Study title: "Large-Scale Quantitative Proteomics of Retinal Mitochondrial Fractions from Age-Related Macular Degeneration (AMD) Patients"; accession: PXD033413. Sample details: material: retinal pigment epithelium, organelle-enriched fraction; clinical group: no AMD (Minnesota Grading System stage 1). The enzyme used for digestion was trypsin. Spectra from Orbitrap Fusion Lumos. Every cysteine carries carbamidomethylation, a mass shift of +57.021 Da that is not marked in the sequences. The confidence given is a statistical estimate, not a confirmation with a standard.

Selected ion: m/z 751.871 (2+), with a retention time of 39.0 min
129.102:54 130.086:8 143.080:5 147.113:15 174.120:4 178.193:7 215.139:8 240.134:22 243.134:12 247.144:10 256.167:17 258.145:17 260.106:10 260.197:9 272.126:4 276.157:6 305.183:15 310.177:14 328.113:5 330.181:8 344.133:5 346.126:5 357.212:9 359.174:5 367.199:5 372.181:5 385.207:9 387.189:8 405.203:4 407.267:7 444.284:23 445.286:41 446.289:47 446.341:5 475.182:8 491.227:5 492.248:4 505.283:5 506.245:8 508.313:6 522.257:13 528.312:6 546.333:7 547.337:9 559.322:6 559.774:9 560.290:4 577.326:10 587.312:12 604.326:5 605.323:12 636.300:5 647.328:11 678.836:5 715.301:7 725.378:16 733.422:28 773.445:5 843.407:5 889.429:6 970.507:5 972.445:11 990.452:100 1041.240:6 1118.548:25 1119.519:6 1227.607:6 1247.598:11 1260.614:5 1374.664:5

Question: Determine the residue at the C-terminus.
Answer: Lysine, K.

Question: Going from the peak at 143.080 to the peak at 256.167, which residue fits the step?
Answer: The gap is 113.087, which matches leucine or isoleucine (L/I), residue mass 113.084.

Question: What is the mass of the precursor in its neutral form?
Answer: 1501.727 Da, the result of (m/z minus 1.00728) times 2.

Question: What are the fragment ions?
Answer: {"990.452": "y8+", "129.102": "y1-H2O+", "1118.548": "y9+", "256.167": "b3+", "258.145": "y2-H2O+", "147.113": "y1+", "1247.598": "y10+", "972.445": "y8-H2O+", "647.328": "y5+", "357.212": "a4+", "385.207": "b4+", "559.774": "y9++", "387.189": "y3-H2O+", "130.086": "y1-NH3+", "715.301": "int PMDLEE", "1227.607": "b11+", "276.157": "y2+", "372.181": "int LEE", "678.836": "b12++", "143.080": "b2+", "367.199": "b4-H2O+", "405.203": "y3+"}

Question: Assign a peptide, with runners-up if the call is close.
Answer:
  AALEKPMDLEEEK 99%

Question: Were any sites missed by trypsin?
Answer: None were missed.

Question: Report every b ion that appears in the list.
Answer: b2, b3, b4, b11 and b12.

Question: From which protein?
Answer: Calmegin (CLGN, O14967), residues 528 to 540.

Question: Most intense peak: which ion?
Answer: Assignment for m/z 990.452: y8+, i.e. the last 8 residues (PMDLEEEK), charge 1+.